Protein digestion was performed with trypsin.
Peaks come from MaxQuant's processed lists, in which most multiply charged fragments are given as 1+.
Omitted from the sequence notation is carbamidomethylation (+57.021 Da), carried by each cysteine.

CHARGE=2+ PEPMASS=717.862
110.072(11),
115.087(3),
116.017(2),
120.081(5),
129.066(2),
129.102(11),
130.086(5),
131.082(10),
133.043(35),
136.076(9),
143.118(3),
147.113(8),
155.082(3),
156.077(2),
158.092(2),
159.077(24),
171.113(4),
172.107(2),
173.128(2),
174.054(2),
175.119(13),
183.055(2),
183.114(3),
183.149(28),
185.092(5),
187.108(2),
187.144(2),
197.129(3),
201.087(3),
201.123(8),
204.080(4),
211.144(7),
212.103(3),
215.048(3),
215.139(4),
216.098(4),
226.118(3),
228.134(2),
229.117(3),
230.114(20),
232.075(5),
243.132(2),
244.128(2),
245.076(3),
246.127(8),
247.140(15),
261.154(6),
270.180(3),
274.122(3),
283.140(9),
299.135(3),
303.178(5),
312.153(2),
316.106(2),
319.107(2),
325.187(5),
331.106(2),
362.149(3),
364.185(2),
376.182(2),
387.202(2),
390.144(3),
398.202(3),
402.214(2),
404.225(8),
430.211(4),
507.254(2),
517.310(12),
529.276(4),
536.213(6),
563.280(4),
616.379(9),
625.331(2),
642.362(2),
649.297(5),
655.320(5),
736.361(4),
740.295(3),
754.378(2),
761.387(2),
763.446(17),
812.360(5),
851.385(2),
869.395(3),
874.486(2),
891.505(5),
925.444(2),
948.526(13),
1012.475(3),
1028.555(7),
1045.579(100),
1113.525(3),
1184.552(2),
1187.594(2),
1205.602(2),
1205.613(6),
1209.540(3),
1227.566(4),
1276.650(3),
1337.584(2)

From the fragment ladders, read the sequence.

For precursor m/z 717.862 and charge 2+: neutral mass 1433.709 Da.

y series, C-terminal residue first, counted from water plus a proton (19.018):
y1 175.119: +156.101 = R
y ion 303.178: +128.059 = a gap that may be Q, or A + G (this step gives no order)
y ion 404.225: +101.047 = T
y ion 517.310: +113.085 = L/I
y ion 616.379: +99.069 = V
y ion 763.446: +147.067 = F
y ion 891.505: +128.059 = Q
y ion 948.526: +57.021 = G
y ion 1045.579: +97.053 = P
y ion 1205.613: +160.034 = C(+57.02)
y ion 1276.650: +71.037 = A
Delta (MH+ - last y): 158.07 = a gap that may be A + S, or G + T (this step gives no order)

b ladder, starting at 1.007 for a proton, read from the N-terminus:
b2 159.077: +158.070 = a gap that may be A + S, or G + T (this step gives no order)
b3 230.114: +71.037 = A
b4 390.144: +160.030 = C(+57.02)

Combined: <gap 158.070>ACPGQFVLT<gap 128.059>R. These steps give only the mass of each gap. L is written for L/I.

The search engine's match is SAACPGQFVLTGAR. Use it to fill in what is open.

Gap 158.070 -> SA (158.069)
Gap 128.059 -> GA (128.059)
Calculated mass 1433.709 Da; observed 1433.709 Da.

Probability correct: 99%
Peak labels:
y1 +R: 175.119
y3 +GA: 303.178
y4 +T: 404.225
y5 +L: 517.310
y6 +V: 616.379
y7 +F: 763.446
y8 +Q: 891.505
y9 +G: 948.526
y10 +P: 1045.579
y11 +C: 1205.613
y12 +A: 1276.650
b2 +SA: 159.077
b3 +A: 230.114
b4 +C: 390.144
y1-NH3: 158.092
y4-NH3: 387.202
y8-NH3: 874.486
y10-NH3: 1028.555
y11-H2O: 1187.594
b3-H2O: 212.103
a2: 131.082
a4: 362.149
int. GA: 129.066
int. PG: 155.082
int. LT-CO: 187.144
int. LT-H2O: 197.129
int. AC-CO: 204.080
int. LT: 215.139
int. AC: 232.075
int. PGQ: 283.140
int. PGQF: 430.211
int. PGQFV: 529.276
int. PGQFVL: 642.362
imm F: 120.081
imm C(cam): 133.043